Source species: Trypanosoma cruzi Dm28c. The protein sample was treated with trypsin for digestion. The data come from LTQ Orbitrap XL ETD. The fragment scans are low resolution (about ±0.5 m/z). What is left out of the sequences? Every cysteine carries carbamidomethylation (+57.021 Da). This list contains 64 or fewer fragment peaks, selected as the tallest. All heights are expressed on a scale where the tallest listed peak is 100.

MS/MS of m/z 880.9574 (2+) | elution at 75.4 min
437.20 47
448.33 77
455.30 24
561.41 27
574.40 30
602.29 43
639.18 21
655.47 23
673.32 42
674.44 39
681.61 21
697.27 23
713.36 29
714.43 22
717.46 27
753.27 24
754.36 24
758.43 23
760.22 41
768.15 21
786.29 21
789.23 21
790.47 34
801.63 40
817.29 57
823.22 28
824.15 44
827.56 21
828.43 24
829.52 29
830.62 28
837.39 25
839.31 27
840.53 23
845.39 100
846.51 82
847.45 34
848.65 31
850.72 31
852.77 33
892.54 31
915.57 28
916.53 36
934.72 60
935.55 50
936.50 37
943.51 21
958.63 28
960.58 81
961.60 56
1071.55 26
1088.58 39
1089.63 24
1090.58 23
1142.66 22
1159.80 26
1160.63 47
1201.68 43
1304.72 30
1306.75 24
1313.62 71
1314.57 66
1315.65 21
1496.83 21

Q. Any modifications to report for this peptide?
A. Modified: yes (cyclisation to pyroglutamate on the N-terminus).

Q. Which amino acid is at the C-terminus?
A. Lysine, K.

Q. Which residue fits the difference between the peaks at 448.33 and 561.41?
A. A residue mass of 113.08, that of leucine or isoleucine (L/I), matches the observed gap of 113.08.

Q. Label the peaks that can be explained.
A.
- 846.51: y8
- 960.58: y9
- 448.33: y4
- 1313.62: b12
- 1314.57: b12 iso1
- 961.60: y9 iso1
- 437.20: b4-H2O
- 602.29: b5
- 673.32: b6
- 1088.58: y10
- 847.45: y8 iso1
- 829.52: y8-NH3
- 915.57: b8
- 561.41: y5
- 1071.55: y10-NH3
- 455.30: b4
- 1306.75: y12
- 1089.63: y10 iso1
- 1142.66: y11-NH3
- 1496.83: b14-NH3
- 943.51: y9-NH3

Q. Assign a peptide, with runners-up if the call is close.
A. (pyro)-QLTEFAQNGDLLSLTK (firm, 99%)